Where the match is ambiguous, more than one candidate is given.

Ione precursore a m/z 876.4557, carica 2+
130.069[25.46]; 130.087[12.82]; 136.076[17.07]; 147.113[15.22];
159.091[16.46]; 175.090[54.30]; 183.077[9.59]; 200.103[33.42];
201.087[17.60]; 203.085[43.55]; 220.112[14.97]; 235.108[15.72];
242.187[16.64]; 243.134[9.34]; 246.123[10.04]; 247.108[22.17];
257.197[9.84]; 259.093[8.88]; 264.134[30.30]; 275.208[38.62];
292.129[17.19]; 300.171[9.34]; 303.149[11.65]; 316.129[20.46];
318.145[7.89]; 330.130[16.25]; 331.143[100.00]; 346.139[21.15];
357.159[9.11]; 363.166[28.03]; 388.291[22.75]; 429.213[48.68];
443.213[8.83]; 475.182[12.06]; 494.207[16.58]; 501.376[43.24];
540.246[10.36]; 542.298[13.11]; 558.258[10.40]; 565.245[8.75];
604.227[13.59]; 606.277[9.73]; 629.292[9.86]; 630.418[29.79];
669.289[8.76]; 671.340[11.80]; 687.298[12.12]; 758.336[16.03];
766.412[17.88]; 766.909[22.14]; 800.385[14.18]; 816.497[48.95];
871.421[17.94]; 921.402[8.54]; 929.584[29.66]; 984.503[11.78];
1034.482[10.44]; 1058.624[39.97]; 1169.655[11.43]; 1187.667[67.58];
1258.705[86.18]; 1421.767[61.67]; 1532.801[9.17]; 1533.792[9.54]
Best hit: MAQYAEELWELLKK
Conf.: 0.99
Modified residues: none
Chemical formula: C81H126N18O23S
Precursor error: +0.3 ppm
Share of listed intensity explained: 81%
Bonds covered: 12 of 13
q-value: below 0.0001
Measured neutral mass: 1750.897 Da
Explained peaks:
130.087 y1-NH3
136.076 imm Y
147.113 y1
159.091 imm W
175.090 a2
183.077 internal-AE-H2O
200.103 internal-AQ
201.087 internal-AE
203.085 b2
235.108 internal-YA
242.187 internal-LK
243.134 internal-EL
257.197 y2-H2O
259.093 internal-EE
264.134 internal-QY-CO
275.208 y2
292.129 internal-QY
300.171 internal-LW
303.149 a3
316.129 internal-WE
330.130 internal-AEE
331.143 b3
363.166 internal-AQY
388.291 y3
429.213 internal-ELW
443.213 internal-AEEL
494.207 b4
501.376 y4
542.298 internal-LWEL
558.258 internal-EELW
565.245 b5
630.418 y5
766.412 y12-H2O(2+)
766.909 y12-NH3(2+)
816.497 y6
929.584 y7
1058.624 y8
1169.655 y9-H2O
1187.667 y9
1258.705 y10
1421.767 y11
1532.801 y12-NH3
1533.792 y12-NH3 13C

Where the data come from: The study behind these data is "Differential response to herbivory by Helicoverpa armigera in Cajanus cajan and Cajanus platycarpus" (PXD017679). Material from Cajanus cajan was analysed. Experimental condition: material: leaf. The proteins had been digested by trypsin. Recorded on Q Exactive HF.